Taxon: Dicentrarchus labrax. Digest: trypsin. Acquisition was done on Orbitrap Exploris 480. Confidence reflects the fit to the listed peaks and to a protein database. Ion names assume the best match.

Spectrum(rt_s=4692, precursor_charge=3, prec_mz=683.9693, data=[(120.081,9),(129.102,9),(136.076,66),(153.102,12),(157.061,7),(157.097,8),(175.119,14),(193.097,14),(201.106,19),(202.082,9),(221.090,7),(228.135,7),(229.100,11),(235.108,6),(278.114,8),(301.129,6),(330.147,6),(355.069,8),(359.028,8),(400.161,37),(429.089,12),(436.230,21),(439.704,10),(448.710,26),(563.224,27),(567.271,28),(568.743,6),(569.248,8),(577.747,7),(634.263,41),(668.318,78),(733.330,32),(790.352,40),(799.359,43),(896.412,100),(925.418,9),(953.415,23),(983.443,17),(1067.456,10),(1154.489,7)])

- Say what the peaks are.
  y1 +R = 175.119, y3 +FN = 436.230, y4 +M = 567.271, y5 +T = 668.318, y6 +M = 799.359, y7 +P = 896.412, y7++ = 448.710, y8 +S = 983.443, b3 +DFH = 400.161, b4 +Y = 563.224, b5 +A = 634.263, b6 +V = 733.330, b7 +G = 790.352, b8 +Y = 953.415, b9 +N = 1067.456, b10 +S = 1154.489, b10++ = 577.747, y7-H2O++ = 439.704, b10-H2O++ = 568.743, a2 = 235.108, a8 = 925.418, internal-VG-CO = 129.102, internal-VG = 157.097, internal-GY-CO = 193.097, internal-PM-CO = 201.106, internal-NS = 202.082, internal-GY = 221.090, internal-AVG = 228.135, internal-PM = 229.100, internal-YN = 278.114, internal-HY = 301.129, internal-PMT = 330.147, F immonium = 120.081, Y immonium = 136.076, b10-H2O++ isotope = 569.248

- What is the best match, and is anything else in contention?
  #1 DFHYAVGYNSPMTMFNR | 0.99

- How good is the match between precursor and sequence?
  The expected m/z is 683.9697, making the error -0.6 ppm.